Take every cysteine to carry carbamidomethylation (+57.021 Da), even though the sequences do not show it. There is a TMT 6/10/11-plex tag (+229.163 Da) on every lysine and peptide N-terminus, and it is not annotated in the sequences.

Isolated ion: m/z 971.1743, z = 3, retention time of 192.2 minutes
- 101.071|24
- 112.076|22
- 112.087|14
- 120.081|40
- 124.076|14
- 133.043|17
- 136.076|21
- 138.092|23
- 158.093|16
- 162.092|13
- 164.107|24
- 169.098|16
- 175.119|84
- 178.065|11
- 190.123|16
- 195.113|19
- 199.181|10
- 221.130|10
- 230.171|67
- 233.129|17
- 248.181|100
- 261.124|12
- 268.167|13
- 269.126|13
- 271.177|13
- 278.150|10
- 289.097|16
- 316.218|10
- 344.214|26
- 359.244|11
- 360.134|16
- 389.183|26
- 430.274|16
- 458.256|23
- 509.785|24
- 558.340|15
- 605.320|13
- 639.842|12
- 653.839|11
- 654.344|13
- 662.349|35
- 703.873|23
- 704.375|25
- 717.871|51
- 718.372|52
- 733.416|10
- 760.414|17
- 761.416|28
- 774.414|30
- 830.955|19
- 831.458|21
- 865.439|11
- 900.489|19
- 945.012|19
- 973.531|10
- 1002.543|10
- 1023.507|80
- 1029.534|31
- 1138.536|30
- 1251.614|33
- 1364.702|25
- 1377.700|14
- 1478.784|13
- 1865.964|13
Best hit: NNFGVREPYQILLDGTFCQAALR
ID confidence: confident
Lower-ranked matches: none close
Modified residues: only the fixed ones | Formula: C127[13C]4H204N35[15N]O37S | Precursor error: -0.1 ppm | Organism: Mus musculus | Neutral mass: 2910.501 Da
Identified fragments: 175.119: y1; 1023.507: y9; 230.171: intact tag; 718.372: y6; 717.871: b10²⁺; 120.081: immonium F; 662.349: b4; 1251.614: y11; 1029.534: b7-NH3; 774.414: b11²⁺; 1138.536: y10; 761.416: b5; 389.183: internal PYQ; 344.214: b1; 1364.702: y12; 101.071: immonium Q; 458.256: b2; 136.076: immonium Y; 831.458: b12²⁺ M+1; 900.489: b6-NH3; 945.012: b14²⁺; 830.955: b12²⁺; 133.043: immonium C(cam); 233.129: internal PY-CO; 289.097: internal CQ; 360.134: internal CQA; 430.274: y4; 158.093: y1-NH3; 558.340: y5; 112.087: immonium R-NH3; 271.177: y2-NH3; 605.320: b3; 654.344: b9²⁺ M+1; 1865.964: y16; 261.124: internal PY; 865.439: y7; 653.839: b9²⁺; 359.244: y3; 973.531: b15²⁺; 733.416: a5; 316.218: a1

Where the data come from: Organism of origin: Mus musculus. Experimental condition: strain: C3H/10T1/2; material: cell lysate; extract: 4xS1m aptamer RNA pulldown, RNase A eluate. Protease for the digest: trypsin. The measurements used LTQ Orbitrap Elite as the mass spectrometer and HCD for fragmentation.